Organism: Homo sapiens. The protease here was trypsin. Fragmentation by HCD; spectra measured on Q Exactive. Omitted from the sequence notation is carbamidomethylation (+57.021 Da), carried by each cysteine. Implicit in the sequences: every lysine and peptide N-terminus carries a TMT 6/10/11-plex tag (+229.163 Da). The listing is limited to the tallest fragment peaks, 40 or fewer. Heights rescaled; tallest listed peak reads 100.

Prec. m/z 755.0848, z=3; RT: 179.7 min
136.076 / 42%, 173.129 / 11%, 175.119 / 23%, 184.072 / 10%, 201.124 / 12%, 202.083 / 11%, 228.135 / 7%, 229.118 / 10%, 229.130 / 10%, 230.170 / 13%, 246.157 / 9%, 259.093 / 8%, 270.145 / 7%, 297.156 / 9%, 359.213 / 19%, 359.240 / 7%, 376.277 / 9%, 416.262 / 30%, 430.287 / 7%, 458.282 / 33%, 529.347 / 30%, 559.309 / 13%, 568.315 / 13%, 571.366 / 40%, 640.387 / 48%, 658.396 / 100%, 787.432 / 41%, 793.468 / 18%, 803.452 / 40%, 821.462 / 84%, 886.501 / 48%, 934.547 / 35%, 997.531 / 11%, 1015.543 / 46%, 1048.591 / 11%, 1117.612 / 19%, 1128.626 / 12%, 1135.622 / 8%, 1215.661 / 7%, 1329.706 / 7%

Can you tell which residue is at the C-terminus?
Arginine [R].

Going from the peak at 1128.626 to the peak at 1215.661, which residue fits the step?
Spacing 87.035 -> serine (S), residue mass 87.032.

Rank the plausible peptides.
EVLSYLNSLEVEELGLAR - firm

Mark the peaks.
immonium Y 136.076 | int. LS-CO 173.129 | y1 175.119 | int. NS-H2O 184.072 | int. LS 201.124 | int. NS 202.083 | int. LN 228.135 | int. EV 229.118 | y2-NH3 229.130 | intact tag 230.170 | y2 246.157 | int. EE 259.093 | b1 359.213 | y3 359.240 | y4 416.262 | a2 430.287 | b2 458.282 | y5 529.347 | b3 571.366 | b4-H2O 640.387 | b4 658.396 | y7 787.432 | a5 793.468 | b5-H2O 803.452 | b5 821.462 | y8 886.501 | b6 934.547 | y9-H2O 997.531 | y9 1015.543 | b7 1048.591 | b8-H2O 1117.612 | y10 1128.626 | b8 1135.622 | y11 1215.661 | y12 1329.706

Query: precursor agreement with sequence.
m/z (calc) = 755.0843; error = +0.7 ppm.

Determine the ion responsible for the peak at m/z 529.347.
m/z 529.347, ion y5, the last 5 residues (LGLAR), charge 1+.